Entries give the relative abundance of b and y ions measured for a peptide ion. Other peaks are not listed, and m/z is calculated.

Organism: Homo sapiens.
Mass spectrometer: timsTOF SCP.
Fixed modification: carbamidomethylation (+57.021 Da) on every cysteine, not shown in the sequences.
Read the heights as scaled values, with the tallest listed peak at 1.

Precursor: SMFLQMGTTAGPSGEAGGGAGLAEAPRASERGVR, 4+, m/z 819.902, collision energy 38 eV
219.080:0.286 b2+
244.159:0.390 y4++
274.187:0.290 y2+
331.209:0.307 y3+
366.148:1.000 b3+
387.714:0.472 y7++
479.232:0.234 b4+
487.310:0.160 y4+
549.810:0.160 y10++
607.291:0.377 b5+
614.331:0.151 y11++
649.850:0.420 y12++
706.392:0.203 y13++
734.903:0.416 y14++
738.331:0.338 b6+
770.421:0.190 y15++
798.932:0.238 y16++
827.443:0.199 y17++
855.953:0.775 y18++
891.472:0.216 y19++
955.993:0.100 y20++
984.504:0.208 y21++
1028.020:0.281 y22++
1076.546:0.294 y23++
1098.613:0.212 y10+
1105.057:0.242 y24++

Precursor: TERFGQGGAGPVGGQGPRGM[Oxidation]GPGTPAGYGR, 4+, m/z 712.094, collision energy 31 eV
310.661:1.000 y6++
387.199:0.817 b3+
389.696:0.524 y8++
452.225:0.792 y4+
466.733:0.573 y10++
523.262:0.219 y5+
529.754:0.305 b11++
579.289:0.671 b12++
607.799:0.792 b13++
620.315:0.585 y6+
719.347:0.768 b6+
723.849:0.841 y15++
833.390:0.476 b8+
844.900:0.281 y18++
894.434:0.585 y19++
904.427:0.402 b9+
1113.527:0.890 b24++

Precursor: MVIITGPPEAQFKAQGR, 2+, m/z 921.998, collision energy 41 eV
231.116:0.448 b2+
344.200:0.438 b3+
360.199:0.958 y3+
431.236:1.000 y4+
457.284:0.719 b4+
558.332:0.542 b5+
559.331:0.531 y5+
615.353:0.344 b6+
706.399:0.562 y6+
712.406:0.583 b7+
834.458:0.344 y7+
938.502:0.792 b9+
1009.539:0.448 b10+
1228.643:0.677 y11+

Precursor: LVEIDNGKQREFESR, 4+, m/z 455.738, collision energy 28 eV
262.151:0.460 y2+
391.194:0.136 y3+
412.206:0.274 y6++
476.236:0.215 y7++
499.269:0.090 b9++
538.262:0.164 y4+
540.283:0.138 y8++
568.794:0.531 y9++
570.313:0.155 b5+
625.815:0.856 y10++
667.305:0.367 y5+
683.329:1.000 y11++
684.356:0.288 b6+
739.871:0.449 y12++
741.378:0.147 b7+
804.392:0.393 y13++
823.406:0.138 y6+
823.413:0.102 b14++

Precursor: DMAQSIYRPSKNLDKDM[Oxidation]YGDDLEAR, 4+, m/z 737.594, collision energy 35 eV
246.156:0.673 y2+
247.075:0.523 b2+
318.112:0.421 b3+
375.199:0.636 y3+
488.283:0.860 y4+
531.755:0.766 b9++
533.202:0.542 b5+
543.232:1.000 y9++
603.310:0.720 y5+
718.337:0.813 y6+
775.358:0.766 y7+
874.443:0.206 b15++
931.957:0.280 b16++
1200.484:0.187 y10+